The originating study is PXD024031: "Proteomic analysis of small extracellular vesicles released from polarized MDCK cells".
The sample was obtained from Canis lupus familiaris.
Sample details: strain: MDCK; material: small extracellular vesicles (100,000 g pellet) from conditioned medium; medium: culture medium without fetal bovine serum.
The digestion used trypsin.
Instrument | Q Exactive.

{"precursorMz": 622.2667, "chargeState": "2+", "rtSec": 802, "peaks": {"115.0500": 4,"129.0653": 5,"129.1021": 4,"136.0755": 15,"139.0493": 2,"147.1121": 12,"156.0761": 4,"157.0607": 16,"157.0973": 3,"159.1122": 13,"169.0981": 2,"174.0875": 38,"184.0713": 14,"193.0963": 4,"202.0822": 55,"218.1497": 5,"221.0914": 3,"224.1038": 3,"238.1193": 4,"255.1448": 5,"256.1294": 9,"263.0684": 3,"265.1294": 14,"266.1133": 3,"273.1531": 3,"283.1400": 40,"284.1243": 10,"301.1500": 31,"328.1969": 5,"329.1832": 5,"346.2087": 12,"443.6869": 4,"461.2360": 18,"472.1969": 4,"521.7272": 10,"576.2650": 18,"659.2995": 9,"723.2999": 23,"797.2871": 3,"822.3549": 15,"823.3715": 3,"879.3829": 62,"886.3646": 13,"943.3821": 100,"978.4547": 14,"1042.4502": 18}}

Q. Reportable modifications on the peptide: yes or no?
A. Yes, it is modified: oxidation on M6.

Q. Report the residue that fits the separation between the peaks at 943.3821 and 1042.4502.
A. The difference is 99.0681, which corresponds to valine (V), residue mass 99.0684.

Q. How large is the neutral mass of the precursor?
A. 1242.519 Da, where the mass equals 2 times (m/z − 1.00728).

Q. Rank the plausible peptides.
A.
1) NSVGYM(+15.99)DDQAK [99%]

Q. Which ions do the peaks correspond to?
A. y1-H2O 129.1021; imm Y 136.0755; y1 147.1121; int(VG) 157.0973; a2 174.0875; b2-H2O 184.0713; int(GY-CO) 193.0963; b2 202.0822; y2 218.1497; int(GY) 221.0914; int(M(+15.99)D) 263.0684; a3 273.1531; b3-H2O 283.1400; b3-NH3 284.1243; b3 301.1500; y3-H2O 328.1969; y3-NH3 329.1832; y3 346.2087; y7(2+) 443.6869; y4 461.2360; y8(2+) 472.1969; y9(2+) 521.7272; y5 576.2650; y6-CH4SO 659.2995; y6 723.2999; y8-CH4SO 879.3829; y7 886.3646; y8 943.3821; y9-CH4SO 978.4547; y9 1042.4502

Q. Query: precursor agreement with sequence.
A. The m/z calculates to 622.2666, so the error is +0.1 ppm.